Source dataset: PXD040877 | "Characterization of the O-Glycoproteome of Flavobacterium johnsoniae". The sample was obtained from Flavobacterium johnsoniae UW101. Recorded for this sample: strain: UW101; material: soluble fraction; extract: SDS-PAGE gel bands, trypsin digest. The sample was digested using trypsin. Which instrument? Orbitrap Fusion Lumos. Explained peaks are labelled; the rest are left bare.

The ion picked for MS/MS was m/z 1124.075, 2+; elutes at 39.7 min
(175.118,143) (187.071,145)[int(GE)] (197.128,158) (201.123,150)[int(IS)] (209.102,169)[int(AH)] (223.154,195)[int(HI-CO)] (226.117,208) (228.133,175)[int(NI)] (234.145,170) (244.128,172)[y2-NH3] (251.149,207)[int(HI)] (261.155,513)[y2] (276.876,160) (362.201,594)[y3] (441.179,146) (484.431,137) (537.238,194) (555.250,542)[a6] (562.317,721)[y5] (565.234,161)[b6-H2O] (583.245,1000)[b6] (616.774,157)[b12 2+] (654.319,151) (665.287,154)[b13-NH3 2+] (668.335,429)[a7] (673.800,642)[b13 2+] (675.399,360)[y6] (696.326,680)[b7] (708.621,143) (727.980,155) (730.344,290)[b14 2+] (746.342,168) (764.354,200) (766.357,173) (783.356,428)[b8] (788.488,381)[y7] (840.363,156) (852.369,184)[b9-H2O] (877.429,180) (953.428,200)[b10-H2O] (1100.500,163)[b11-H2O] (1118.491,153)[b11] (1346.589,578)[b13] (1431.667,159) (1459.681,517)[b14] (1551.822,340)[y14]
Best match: STGEAHISSTFNNIIISLTNK (prob. 0.99)
Formula: C97H159N27O34
Intensity explained: 79%
Backbone bonds with an ion: 11 of 20
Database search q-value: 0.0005
Source protein: Small ribosomal subunit protein uS11 (rpsK, A5FN17)
Location: 15-35
Protein's organism: Flavobacterium johnsoniae
Neutral mass: 2246.135 Da
Specificity: one end was not made by the enzyme